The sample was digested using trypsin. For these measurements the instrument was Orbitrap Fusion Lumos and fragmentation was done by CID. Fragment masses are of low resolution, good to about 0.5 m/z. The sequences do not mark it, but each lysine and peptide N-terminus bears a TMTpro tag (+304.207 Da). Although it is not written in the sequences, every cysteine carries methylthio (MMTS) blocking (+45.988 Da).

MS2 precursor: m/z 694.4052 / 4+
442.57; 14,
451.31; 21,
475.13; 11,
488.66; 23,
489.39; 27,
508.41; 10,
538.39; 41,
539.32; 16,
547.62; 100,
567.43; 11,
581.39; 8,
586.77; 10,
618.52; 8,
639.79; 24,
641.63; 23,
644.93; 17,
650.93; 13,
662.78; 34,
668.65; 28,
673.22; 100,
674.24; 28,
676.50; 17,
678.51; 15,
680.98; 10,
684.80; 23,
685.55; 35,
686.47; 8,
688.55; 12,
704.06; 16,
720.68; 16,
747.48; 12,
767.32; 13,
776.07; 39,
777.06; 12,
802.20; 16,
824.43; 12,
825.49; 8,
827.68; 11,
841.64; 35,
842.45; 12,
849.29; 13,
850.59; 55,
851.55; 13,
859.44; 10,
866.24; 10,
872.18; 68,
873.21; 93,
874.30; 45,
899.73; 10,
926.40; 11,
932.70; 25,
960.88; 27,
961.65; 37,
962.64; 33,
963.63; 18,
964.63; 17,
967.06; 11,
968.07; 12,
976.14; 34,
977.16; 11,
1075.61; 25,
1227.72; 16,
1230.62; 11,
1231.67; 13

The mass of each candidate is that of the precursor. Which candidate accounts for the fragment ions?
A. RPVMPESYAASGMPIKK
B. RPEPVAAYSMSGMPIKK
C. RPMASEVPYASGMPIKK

Pick C, RPMASEVPYASGMPIKK. Matched fragment ions of the b and y series: 12 for A, 9 for B and 21 for C.

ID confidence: firm, 99%
Peak annotations: 547.62 (y4²⁺) | 850.59 (y10²⁺) | 538.39 (b7²⁺) | 776.07 (b12²⁺) | 841.64 (b13²⁺) | 668.65 (b9²⁺) | 1075.61 (b7) | 641.63 (y6²⁺) | 451.31 (y1) | 802.20 (y9²⁺) | 704.06 (b10²⁺) | 720.68 (y8²⁺) | 747.48 (b11²⁺) | 586.77 (b8²⁺)